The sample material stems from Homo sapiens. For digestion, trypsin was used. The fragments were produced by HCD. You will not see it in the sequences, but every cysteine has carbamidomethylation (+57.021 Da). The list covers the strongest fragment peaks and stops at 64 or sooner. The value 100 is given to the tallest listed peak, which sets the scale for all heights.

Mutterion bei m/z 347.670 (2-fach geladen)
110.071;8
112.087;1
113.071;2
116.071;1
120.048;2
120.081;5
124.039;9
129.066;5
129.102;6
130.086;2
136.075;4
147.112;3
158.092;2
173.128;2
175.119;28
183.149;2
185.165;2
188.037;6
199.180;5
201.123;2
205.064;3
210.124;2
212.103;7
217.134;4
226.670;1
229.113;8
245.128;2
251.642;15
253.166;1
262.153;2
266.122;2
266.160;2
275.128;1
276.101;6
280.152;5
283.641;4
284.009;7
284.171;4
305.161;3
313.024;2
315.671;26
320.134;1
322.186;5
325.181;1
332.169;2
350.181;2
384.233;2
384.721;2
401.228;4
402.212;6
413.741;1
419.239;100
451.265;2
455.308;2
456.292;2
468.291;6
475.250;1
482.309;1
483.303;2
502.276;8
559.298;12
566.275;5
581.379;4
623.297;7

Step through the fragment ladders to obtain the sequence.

The precursor's neutral mass is 693.325 Da, given m/z 347.670 and charge 2+.

Stepping through the y ions from the C-terminus, beginning from water plus a proton (19.018):
y1 175.119: +156.101 = R
y2 322.186: +147.067 = F
y3 419.239: +97.053 = P
y4 566.275: +147.036 = M(+15.99)
y5 623.297: +57.022 = G
Final y -> MH+: 71.04 = A

Reading from the N-terminal end, the b series starts at a proton (1.007):
b ion 129.066: +128.059 = a gap that may be Q, or A + G (this step gives no order)
b ion 276.101: +147.035 = M(+15.99)
Going from the last b ion to the whole peptide (MH+ minus water): 400.22 = a gap, not read here

The peptide that matches is AGM[+15.9949]PFR, with a calculated mass of 693.327 Da.

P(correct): 99%
Annotation: 175.12 y1 | 322.19 y2 | 419.24 y3 | 566.28 y4 | 283.64 y4++ | 623.30 y5 | 129.07 b2 | 276.10 b3 | 158.09 y1-NH3 | 305.16 y2-NH3 | 401.23 y3-H2O | 402.21 y3-NH3 | 502.28 y4-CH4SO | 251.64 y4-CH4SO++ | 275.13 y4-NH3++ | 559.30 y5-CH4SO | 212.10 b3-CH4SO | 315.67 parent-CH4SO++ | 205.06 internal GM[+15.9949] | 217.13 internal PF-CO | 245.13 internal PF | 112.09 immonium R-NH3 | 120.08 immonium F